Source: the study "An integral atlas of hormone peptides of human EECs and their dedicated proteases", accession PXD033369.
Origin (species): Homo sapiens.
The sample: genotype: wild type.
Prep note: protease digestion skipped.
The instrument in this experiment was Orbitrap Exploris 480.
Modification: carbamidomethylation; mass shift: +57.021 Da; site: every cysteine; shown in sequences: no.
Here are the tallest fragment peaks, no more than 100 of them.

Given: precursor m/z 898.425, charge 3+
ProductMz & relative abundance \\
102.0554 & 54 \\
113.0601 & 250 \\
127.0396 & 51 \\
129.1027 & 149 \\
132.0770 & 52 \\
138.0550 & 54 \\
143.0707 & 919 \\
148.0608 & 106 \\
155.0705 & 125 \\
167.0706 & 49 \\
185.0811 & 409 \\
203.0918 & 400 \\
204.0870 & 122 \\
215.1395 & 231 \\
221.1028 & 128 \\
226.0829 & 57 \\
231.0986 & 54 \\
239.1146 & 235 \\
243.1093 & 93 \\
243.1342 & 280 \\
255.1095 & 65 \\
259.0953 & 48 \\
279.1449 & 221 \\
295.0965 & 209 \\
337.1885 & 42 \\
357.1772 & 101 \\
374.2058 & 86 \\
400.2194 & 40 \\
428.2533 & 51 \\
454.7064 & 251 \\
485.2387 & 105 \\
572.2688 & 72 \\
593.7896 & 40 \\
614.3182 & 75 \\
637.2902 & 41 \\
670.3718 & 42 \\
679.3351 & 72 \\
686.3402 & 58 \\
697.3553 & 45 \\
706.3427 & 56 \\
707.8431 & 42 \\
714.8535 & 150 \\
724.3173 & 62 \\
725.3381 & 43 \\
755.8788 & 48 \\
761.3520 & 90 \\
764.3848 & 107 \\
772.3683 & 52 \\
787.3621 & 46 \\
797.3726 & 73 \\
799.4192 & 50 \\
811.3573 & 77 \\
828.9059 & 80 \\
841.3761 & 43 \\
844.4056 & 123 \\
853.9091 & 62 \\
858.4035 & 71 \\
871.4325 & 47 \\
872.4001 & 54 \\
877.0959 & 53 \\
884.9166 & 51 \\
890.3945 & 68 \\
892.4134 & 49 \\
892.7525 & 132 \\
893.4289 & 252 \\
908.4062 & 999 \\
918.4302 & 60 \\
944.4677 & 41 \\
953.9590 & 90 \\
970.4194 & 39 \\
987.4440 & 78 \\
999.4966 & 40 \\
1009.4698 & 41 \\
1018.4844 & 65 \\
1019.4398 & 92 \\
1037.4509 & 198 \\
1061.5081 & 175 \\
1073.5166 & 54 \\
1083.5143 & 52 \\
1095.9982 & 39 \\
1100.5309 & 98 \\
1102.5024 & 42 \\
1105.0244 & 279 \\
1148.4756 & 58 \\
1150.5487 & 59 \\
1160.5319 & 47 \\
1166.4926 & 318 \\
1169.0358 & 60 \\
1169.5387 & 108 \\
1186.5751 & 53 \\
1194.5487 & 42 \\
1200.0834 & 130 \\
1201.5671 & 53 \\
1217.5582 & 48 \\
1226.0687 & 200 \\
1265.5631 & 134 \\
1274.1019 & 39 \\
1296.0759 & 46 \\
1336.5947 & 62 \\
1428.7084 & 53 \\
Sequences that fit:
#1 LENQSSQAELKEAVEEPSSKDVM[+15.9949]E: near certain, 99%
Mods: oxidation on M23; Formula: C110H181N29O47S; Calculated mass: 2692.2385 Da; Bonds covered: 19 of 23; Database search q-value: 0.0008; Measured neutral mass: 2692.253 Da
Explained peaks: 148.0608 y1; 295.0965 y2; 637.2902 y5; 724.3173 y6; 811.3573 y7; 908.4062 y8; 454.7064 y8^2; 1037.4509 y9; 1166.4926 y10; 1265.5631 y11; 1336.5947 y12; 797.3726 y14^2; 853.9091 y15^2; 918.4302 y16^2; 953.9590 y17^2; 1061.5081 y19^2; 1105.0244 y20^2; 1169.0358 y21^2; 1226.0687 y22^2; 243.1342 b2; 357.1772 b3; 485.2387 b4; 572.2688 b5; 787.3621 b7; 858.4035 b8; 987.4440 b9; 1100.5309 b10; 679.3351 b12^2; 1428.7084 b13; 714.8535 b13^2; 764.3848 b14^2; 828.9059 b15^2; 893.4289 b16^2; 1150.5487 b21^2; 1200.0834 b22^2; 231.0986 y2-64; 844.4056 y8-64; 890.3945 y8-18; 1019.4398 y9-18; 1148.4756 y10-18; 1201.5671 y11-64; 1009.4698 y18-17^2; 1095.9982 y20-18^2; 1160.5319 y21-17^2; 1217.5582 y22-17^2; 841.3761 b8-17; 970.4194 b9-17; 1083.5143 b10-17; 706.3427 b13-17^2; 755.8788 b14-17^2; 884.9166 b16-17^2; 215.1395 a2; 877.0959 prec-64^3; 892.4134 prec-18^3; 892.7525 prec-17^3; 243.1093 internal-NQ; 259.0953 internal-EE; 400.2194 internal-PSSK; 428.2533 internal-KEAV; 614.3182 internal-PSSKDV; 102.0554 immonium E; 1169.5387 y21^2 13C